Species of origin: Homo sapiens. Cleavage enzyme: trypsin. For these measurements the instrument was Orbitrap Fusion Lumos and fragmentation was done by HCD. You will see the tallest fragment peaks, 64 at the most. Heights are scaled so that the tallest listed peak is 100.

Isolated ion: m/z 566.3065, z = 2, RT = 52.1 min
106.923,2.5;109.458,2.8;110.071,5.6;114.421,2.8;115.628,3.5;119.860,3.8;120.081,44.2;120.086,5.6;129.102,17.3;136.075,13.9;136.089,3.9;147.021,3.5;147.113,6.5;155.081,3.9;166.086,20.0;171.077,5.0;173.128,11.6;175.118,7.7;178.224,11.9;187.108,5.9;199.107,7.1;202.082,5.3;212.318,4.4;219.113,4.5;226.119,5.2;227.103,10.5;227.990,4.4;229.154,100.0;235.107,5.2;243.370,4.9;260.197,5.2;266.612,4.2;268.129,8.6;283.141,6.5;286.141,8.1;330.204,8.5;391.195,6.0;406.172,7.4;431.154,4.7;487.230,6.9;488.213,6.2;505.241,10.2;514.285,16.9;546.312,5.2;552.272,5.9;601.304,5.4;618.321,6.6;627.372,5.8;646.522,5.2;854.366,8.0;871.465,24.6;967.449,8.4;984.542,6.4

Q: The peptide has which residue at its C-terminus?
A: L/I, that is, leucine or isoleucine.

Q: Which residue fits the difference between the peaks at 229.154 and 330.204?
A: Gap: 101.050 | Match: threonine (T) | Residue mass: 101.048

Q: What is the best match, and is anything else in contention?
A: NSFGVIPSTPL
ID confidence: 0.99

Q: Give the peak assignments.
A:
F immonium	120.081
int(TP)	199.107
b2	202.082
y2	229.154
int(SF)	235.107
int(PST-H2O)	268.129
int(PST)	286.141
y3	330.204
int(SFGV)	391.195
b4	406.172
b5-H2O	487.230
b5-NH3	488.213
b5	505.241
y5	514.285
b6-NH3	601.304
b6	618.321
y6	627.372

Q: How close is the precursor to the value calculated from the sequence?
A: The deviation from the calculated m/z of 566.3059 is +1.1 ppm.